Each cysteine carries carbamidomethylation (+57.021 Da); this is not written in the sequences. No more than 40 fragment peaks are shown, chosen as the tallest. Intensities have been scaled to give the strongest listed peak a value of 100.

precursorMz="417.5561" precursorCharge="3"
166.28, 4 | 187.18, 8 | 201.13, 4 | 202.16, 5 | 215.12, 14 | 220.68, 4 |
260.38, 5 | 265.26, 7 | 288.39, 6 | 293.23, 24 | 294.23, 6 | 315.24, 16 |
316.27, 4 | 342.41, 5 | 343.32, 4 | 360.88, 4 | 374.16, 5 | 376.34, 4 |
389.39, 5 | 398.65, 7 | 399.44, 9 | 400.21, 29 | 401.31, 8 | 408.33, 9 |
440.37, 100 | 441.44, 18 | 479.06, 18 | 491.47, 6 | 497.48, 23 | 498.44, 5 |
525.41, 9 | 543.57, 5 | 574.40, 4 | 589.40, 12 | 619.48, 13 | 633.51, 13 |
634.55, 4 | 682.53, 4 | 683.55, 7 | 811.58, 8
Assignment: SNPVVDAQPAPR (prob. 99%)
Modifications: none; Formula: C53H87N17O18; Monoisotopic mass: 1249.6415 Da; Precursor mass error: +4.0 ppm; Matched intensity: 40%; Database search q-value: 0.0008; Neutral mass: 1249.646 Da; Stretches of unproven order: S1-N2, P3-V5, D6-A7, P9-R12
Matched peaks: 440.37: y_4; 497.48: b_5; 441.44: y_4 isotope; 525.41: y_10^2+; 811.58: b_8; 683.55: b_7; 342.41: b_7^2+; 202.16: b_2; 498.44: b_5 isotope

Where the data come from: Species sampled: Bombyx mori. The study looks for proteins that co-immunoprecipitate with the PIWI protein Ago3 in silkworm BmN4 cells, to find a Vasa-like helicase acting in piRNA ping-pong amplification. Lysates prepared with or without 1 mM EDTA were immunoprecipitated with anti-Ago3 antibody and the bound proteins were identified by mass spectrometry. BmN4 lysate in Co-IP buffer with or without EDTA; anti-Ago3 antibody crosslinked to Protein G Dynabeads; SDS elution; nanoLC-MS/MS on LTQ Orbitrap Velos, positive mode, CID; Sequest HT search against UniProt Bombyx mori. Conditions of this sample: strain: BmN4; material: cell lysate; extract: anti-Ago3 immunoprecipitate. Peptides were produced with trypsin as the protease. Measured on LTQ Orbitrap Velos (CID). The fragment scans are low resolution (about ±0.5 m/z).